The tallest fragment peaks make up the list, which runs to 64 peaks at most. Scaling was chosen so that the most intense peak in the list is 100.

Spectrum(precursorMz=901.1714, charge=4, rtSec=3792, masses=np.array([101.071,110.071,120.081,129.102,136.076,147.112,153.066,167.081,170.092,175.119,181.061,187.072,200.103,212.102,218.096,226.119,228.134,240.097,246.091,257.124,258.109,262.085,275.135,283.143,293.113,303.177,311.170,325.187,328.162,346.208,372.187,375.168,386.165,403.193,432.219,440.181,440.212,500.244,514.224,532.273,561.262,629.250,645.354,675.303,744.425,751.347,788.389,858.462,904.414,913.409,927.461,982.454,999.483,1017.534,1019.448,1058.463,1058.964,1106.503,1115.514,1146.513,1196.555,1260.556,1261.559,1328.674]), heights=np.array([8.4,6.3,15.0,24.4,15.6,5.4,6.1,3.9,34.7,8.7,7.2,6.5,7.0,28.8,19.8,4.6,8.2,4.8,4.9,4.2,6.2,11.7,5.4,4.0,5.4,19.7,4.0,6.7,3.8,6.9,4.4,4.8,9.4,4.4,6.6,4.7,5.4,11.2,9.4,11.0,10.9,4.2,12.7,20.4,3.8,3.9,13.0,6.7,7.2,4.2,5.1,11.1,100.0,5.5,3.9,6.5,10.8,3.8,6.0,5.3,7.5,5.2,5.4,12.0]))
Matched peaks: 175.119 [y(1)+] | 303.177 [y(2)+] | 432.219 [y(3)+] | 561.262 [y(4)+] | 675.303 [y(5)+] | 788.389 [y(6)+] | 999.483 [y(8)+] | 500.244 [y(8)++] | 1146.513 [y(9)+] | 1260.556 [y(10)+] | 1115.514 [y(27)+++] | 187.072 [b(2)+] | 258.109 [b(3)+] | 386.165 [b(4)+] | 514.224 [b(5)+] | 629.250 [b(6)+] | 904.414 [b(8)+] | 1019.448 [b(9)+] | 1058.463 [b(18)++] | 982.454 [y(8)-NH3+] | 1196.555 [y(10)-CH4SO+] | 240.097 [b(3)-H2O+] | 200.103 [internal-AQ] | 212.102 [internal-PN] | 228.134 [internal-LN] | 257.124 [internal-QQ] | 262.085 [internal-NM[Oxidation]] | 293.113 [internal-YE] | 325.187 [internal-PNL] | 328.162 [internal-AQQ] | 372.187 [internal-QN[Deamidated]K] | 375.168 [internal-LNM[Oxidation]] | 440.181 [internal-FYE] | 101.071 [imm. Q] | 120.081 [imm. F] | 136.076 [imm. Y] | 1058.964 [b(18)++ isotope] | 1261.559 [y(10)+ isotope]
Suggested sequence: ADAQQN[Deamidated]KFN[Deamidated]KDQQSAFYEILNM[Oxidation]PNLNEEQR (40%); or ADAQQN[Deamidated]KFNKDQQSAFYEILNM[Oxidation]PNLNEEQR at M+1 (30%); or ADAQQN[Deamidated]KFNKDQQ[Deamidated]SAFYEILNM[Oxidation]PNLNEEQR (10%); or ADAQQN[Deamidated]KFNKDQ[Deamidated]QSAFYEILNM[Oxidation]PNLNEEQR (10%)
Species: Staphylococcus aureus
Observed mass: 3600.656 Da

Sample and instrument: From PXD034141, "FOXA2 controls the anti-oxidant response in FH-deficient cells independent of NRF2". The sample was taken from Mus musculus. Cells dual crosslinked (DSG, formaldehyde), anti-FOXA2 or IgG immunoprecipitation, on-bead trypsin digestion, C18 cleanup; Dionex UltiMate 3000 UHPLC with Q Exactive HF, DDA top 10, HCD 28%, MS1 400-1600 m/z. Sample conditions: strain: Fh1fl/fl cell line; material: cells; genotype: wild type (Fh1 floxed); treatment: normal IgG pull-down; time: 48 hours culture; extract: RIME immunoprecipitation, on-bead tryptic digest. Proteins were proteolysed with trypsin. Recorded with HCD fragmentation (instrument: Q Exactive HF).